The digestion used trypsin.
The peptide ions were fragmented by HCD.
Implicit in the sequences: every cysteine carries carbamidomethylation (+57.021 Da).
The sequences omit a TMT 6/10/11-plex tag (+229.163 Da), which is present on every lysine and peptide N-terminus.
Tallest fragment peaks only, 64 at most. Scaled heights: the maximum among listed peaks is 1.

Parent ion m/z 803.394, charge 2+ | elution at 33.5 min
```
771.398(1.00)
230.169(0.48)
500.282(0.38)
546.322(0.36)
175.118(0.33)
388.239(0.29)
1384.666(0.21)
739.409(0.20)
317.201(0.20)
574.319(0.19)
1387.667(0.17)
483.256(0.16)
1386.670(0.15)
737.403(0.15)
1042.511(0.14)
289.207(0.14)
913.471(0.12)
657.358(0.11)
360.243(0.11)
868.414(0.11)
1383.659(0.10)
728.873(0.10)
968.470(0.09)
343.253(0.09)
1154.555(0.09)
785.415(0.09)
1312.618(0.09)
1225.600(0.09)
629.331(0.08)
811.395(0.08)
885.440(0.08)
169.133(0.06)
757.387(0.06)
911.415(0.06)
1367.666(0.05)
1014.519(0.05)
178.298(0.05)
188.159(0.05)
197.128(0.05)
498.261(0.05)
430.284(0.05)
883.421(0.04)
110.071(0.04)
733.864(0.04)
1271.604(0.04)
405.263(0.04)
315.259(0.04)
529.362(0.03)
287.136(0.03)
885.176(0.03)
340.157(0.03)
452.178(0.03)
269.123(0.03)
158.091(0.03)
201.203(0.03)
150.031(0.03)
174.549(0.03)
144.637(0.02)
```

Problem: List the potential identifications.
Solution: SAWM(+15.99)QQEPVER
Estimated confidence: 0.99

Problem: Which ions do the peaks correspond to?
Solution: precursor-CH4SO++ 771.398; tag ion 230.169; y4+ 500.282; a3+ 546.322; y1+ 175.118; b2+ 388.239; b1+ 317.201; b3+ 574.319; y4-NH3+ 483.256; b7-CH4SO+ 1042.511; a1+ 289.207; b6-CH4SO+ 913.471; b4-CH4SO+ 657.358; a2+ 360.243; y7-NH3+ 868.414; y9-CH4SO+ 1154.555; b5-CH4SO+ 785.415; y10-CH4SO+ 1225.600; y5+ 629.331; y7+ 885.440; y6+ 757.387; y10-H2O+ 1271.604; y2-NH3+ 287.136; y1-NH3+ 158.091

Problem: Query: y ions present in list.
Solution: y1, y4, y5, y6 and y7.

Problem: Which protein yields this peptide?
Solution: Ribosome biogenesis protein BOP1 (Bop1, P97452, Mus musculus), residues 314 to 324.